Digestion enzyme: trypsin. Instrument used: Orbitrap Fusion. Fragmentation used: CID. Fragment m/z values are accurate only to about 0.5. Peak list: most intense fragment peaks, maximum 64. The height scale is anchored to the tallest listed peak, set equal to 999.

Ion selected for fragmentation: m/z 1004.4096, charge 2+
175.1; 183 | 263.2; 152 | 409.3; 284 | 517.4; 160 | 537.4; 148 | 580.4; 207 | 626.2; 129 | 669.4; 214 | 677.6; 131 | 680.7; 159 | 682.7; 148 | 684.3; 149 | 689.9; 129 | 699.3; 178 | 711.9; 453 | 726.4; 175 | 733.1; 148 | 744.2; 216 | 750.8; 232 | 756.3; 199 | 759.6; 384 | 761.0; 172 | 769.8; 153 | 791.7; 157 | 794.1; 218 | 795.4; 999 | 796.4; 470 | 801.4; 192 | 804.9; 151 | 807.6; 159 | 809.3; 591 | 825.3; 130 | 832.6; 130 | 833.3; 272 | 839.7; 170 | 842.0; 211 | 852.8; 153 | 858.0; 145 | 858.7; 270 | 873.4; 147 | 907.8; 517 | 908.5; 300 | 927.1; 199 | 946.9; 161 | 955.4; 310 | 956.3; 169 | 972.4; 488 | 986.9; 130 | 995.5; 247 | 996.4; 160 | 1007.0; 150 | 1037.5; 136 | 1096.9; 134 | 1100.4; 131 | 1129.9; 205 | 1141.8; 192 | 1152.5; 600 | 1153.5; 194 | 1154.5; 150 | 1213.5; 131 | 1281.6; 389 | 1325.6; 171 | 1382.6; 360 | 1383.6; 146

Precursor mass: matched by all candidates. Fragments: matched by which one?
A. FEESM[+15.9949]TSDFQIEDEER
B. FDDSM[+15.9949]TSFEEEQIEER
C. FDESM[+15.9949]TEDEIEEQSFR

C, i.e. FDESM[+15.9949]TEDEIEEQSFR. For the b and y ions, the match counts are 3 for A, 5 for B and 15 for C.

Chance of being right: 0.99
Marked peaks: 175.1 [y1], 263.2 [b2], 409.3 [y3], 537.4 [y4], 626.2 [b5], 699.3 [a6], 795.4 [y6], 796.4 [y6 M+1], 809.3 [y13++], 873.4 [y14++], 908.5 [y7], 995.5 [precursor-H2O++], 1037.5 [y8], 1100.4 [b9], 1152.5 [y9], 1153.5 [y9 M+1], 1213.5 [b10], 1281.6 [y10], 1382.6 [y11], 1383.6 [y11 M+1]